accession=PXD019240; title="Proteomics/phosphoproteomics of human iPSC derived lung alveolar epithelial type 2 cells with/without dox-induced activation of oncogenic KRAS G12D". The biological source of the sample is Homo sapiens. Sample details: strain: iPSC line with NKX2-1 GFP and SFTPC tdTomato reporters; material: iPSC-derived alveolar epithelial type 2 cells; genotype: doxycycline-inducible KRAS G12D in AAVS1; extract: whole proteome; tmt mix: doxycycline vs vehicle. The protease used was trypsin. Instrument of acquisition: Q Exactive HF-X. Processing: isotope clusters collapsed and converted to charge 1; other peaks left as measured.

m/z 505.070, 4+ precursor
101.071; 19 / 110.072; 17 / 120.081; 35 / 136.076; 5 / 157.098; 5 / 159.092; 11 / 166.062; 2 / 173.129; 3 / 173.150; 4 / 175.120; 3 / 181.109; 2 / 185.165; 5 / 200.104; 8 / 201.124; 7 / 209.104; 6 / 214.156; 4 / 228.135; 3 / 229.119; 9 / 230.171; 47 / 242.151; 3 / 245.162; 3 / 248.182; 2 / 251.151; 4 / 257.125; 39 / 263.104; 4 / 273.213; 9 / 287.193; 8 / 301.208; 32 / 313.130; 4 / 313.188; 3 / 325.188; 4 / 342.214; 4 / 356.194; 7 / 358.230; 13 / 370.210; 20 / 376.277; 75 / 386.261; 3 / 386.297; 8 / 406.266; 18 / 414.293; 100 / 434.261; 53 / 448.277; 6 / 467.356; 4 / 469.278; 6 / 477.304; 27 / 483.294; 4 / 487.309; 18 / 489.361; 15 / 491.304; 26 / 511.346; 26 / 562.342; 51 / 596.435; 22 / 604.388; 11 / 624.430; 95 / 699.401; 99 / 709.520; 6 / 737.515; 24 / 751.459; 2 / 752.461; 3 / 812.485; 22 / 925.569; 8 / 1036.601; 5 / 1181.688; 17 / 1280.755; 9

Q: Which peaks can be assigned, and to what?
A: 101.071 -> imm Q | 110.072 -> imm H | 157.098 -> internal-VG | 181.109 -> internal-HA-CO | 200.104 -> internal-AQ | 209.104 -> internal-HA | 214.156 -> internal-QL-CO | 228.135 -> internal-VGA | 230.171 -> whole tag | 242.151 -> internal-QL | 251.151 -> internal-IH | 257.125 -> internal-GAQ | 273.213 -> a1 | 301.208 -> b1 | 313.188 -> internal-AQL | 356.194 -> internal-VGAQ | 370.210 -> internal-GAQL | 376.277 -> y1 | 386.297 -> a2 | 414.293 -> b2 | 491.304 -> y2 | 511.346 -> b3 | 562.342 -> y3 | 596.435 -> a4 | 624.430 -> b4 | 699.401 -> y4 | 709.520 -> a5 | 737.515 -> b5 | 812.485 -> y5 | 925.569 -> y6 | 1036.601 -> y7-NH3 | 1181.688 -> y9 | 1280.755 -> y10

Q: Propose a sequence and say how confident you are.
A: (tmt)-ALPLIVGAQLIHADK(tmt) [99%]

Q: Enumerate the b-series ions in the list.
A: b1, b2, b3, b4 and b5.

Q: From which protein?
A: Heterochromatin protein 1-binding protein 3 (HP1BP3, Q5SSJ5), residues 15 to 29.

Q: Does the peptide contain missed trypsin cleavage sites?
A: There are none.